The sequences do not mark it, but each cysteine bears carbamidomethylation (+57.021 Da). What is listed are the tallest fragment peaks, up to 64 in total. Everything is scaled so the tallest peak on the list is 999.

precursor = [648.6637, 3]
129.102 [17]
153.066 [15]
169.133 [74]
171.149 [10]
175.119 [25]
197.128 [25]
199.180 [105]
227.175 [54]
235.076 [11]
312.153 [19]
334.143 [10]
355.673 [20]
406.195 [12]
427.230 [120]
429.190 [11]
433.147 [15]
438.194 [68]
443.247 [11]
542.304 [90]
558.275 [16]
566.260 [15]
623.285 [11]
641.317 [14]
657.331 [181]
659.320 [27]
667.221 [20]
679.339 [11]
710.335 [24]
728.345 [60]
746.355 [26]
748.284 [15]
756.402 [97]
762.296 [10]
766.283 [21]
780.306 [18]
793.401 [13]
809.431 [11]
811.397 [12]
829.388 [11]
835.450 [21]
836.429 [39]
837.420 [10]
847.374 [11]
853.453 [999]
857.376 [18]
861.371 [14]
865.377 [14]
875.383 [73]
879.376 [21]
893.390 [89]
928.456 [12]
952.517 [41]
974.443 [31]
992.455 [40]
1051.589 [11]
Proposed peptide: LLDTDTSM[Oxidation]VVPVDTH[Oxidation]IR (likely, 70%)
Precursor neutral mass: 1942.969 Da
Interpreted peaks: y7+ at 853.453; y5+ at 657.331; y7++ at 427.230; a2+ at 199.180; y6+ at 756.402; y4+ at 542.304; b8+ at 893.390; VP-CO internal at 169.133; b8-H2O+ at 875.383; b7-H2O+ at 728.345; b2+ at 227.175; y8+ at 952.517; b9+ at 992.455; y7-NH3+ at 836.429; b9-H2O+ at 974.443; b6+ at 659.320; b7+ at 746.355; y1+ at 175.119; VP internal at 197.128; y7-H2O+ at 835.450; PVD internal at 312.153; b5+ at 558.275; PVDTH[Oxidation] internal at 566.260; b6-H2O+ at 641.317; b9-CH4SO+ at 928.456; PVDTH[Oxidation]I internal at 679.339; b8-CH4SO+ at 829.388; y9+ at 1051.589; SM[Oxidation] internal at 235.076; b4+ at 443.247; SM[Oxidation]V internal at 334.143

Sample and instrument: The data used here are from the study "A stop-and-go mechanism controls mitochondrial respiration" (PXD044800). The specimen is from Saccharomyces cerevisiae. Sample details: material: mitochondria. Digestion protease: trypsin. Instrument = Orbitrap Exploris 480.